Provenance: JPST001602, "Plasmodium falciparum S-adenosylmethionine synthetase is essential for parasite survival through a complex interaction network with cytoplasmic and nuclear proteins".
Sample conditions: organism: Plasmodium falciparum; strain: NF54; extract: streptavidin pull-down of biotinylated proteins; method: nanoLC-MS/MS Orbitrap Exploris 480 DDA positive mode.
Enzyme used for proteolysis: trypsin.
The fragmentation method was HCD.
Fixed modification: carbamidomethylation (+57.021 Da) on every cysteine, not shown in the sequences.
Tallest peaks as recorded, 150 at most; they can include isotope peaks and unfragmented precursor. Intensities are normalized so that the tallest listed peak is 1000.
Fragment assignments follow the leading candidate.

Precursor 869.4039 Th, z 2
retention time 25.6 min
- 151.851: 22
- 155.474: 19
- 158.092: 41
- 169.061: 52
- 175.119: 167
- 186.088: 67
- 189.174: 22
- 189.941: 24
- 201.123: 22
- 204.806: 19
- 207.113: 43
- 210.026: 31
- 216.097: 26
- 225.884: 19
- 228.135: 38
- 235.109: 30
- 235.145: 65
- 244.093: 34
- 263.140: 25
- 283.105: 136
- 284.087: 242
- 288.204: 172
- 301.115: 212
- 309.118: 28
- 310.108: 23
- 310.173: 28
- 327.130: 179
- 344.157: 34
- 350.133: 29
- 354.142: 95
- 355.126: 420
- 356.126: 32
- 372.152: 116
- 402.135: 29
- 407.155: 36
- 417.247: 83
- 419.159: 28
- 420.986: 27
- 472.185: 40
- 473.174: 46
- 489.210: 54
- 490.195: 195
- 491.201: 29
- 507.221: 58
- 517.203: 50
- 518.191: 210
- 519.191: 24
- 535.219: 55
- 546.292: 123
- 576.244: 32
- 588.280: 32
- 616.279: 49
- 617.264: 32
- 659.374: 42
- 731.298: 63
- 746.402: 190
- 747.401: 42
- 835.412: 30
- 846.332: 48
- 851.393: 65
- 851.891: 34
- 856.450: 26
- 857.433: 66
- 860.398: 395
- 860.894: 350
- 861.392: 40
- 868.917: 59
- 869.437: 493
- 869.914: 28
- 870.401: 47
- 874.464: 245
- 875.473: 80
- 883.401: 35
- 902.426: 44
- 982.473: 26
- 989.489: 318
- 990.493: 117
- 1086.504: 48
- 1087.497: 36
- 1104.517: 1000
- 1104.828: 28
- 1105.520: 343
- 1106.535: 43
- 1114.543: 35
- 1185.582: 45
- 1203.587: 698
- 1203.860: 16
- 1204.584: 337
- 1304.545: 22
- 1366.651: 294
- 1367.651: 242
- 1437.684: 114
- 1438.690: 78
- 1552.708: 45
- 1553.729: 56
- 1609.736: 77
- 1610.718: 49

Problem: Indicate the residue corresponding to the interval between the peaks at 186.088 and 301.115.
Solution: The spacing comes out at 115.027. That corresponds to aspartate (D), residue mass 115.027.

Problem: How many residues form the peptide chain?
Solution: Length: 15 residues.

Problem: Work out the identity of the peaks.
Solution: y1 +R (175.119), y2 +I (288.204), y3 +E (417.247), y4 +E (546.292), y5 +I (659.374), y6 +S (746.402), y7 +Q (874.464), y8 +D (989.489), y9 +D (1104.517), y10 +V (1203.587), y11 +Y (1366.651), y12 +A (1437.684), y13 +D (1552.708), y14 +G (1609.736), b2 +QG (186.088), b3 +D (301.115), b4 +A (372.152), b5 +Y (535.219), y7-18 (856.450), y7-17 (857.433), y9-18 (1086.504), y10-18 (1185.582), b2-17 (169.061), b3-18 (283.105), b3-17 (284.087), b4-18 (354.142), b4-17 (355.126), b5-18 (517.203), b5-17 (518.191), b6-18 (616.279), b7-18 (731.298), b8-18 (846.332), a2 (158.092), a4 (344.157), a5 (507.221), precursor-18^2 (860.398), internal SI (201.123), internal AY-28 (207.113), internal QS (216.097), internal AY (235.109), internal YV-28 (235.145), internal DQ (244.093), internal YV (263.140), internal DAY (350.133), internal GDAY (407.155), b4-17 M+1 (356.126), b5-17 M+1 (519.191), y6 M+1 (747.401), precursor-18^2 M+1 (860.894), precursor-18^2 M+2 (861.392), y7 M+1 (875.473), y8 M+1 (990.493), y9 M+1 (1105.520), y10 M+1 (1204.584), y11 M+1 (1367.651), y12 M+1 (1438.690)

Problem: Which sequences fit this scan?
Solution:
1) QGDAYVDDQSIEEIR (99%)

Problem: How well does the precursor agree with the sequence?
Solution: The calculated m/z equals 869.3999; accordingly, the error equals +4.6 ppm.

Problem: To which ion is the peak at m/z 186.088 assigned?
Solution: m/z 186.088 is b2: the first 2 residues (QG), charge 1+.

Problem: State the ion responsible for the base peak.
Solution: m/z 1104.517 corresponds to y9, i.e. the last 9 residues (DDQSIEEIR), charge 1+.

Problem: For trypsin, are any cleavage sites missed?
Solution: There are none.